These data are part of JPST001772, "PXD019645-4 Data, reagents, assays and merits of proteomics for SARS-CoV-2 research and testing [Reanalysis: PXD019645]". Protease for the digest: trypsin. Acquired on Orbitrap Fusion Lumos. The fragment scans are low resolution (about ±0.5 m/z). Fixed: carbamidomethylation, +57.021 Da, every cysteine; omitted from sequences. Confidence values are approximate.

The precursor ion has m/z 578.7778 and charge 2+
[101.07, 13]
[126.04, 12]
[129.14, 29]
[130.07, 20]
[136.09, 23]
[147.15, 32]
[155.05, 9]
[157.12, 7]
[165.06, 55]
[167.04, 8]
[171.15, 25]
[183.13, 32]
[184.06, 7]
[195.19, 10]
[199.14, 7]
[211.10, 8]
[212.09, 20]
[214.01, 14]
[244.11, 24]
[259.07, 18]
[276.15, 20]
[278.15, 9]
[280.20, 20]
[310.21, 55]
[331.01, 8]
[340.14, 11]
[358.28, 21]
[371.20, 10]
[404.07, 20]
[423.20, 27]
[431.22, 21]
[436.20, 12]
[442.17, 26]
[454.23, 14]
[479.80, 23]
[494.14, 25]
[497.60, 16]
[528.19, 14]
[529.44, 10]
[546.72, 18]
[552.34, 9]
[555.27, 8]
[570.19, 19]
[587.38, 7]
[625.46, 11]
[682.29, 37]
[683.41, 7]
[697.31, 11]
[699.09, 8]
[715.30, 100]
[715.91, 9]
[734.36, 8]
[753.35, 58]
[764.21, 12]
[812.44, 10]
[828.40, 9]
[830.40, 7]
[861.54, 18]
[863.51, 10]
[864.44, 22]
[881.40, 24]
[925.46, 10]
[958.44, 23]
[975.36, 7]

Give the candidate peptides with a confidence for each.
M(ox)QQAGMALYK
Probability: 99%
Next best: -

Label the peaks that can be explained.
147.15 → y1
310.21 → y2
423.20 → y3
494.14 → y4
682.29 → y6
753.35 → y7
881.40 → y8
276.15 → b2
404.07 → b3
734.36 → b7
129.14 → y1-H2O
259.07 → b2-NH3
830.40 → b8-NH3
136.09 → imm(Y)
683.41 → y6 13C

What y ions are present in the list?
y1, y2, y3, y4, y6, y7 and y8.

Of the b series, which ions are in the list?
b2, b3 and b7.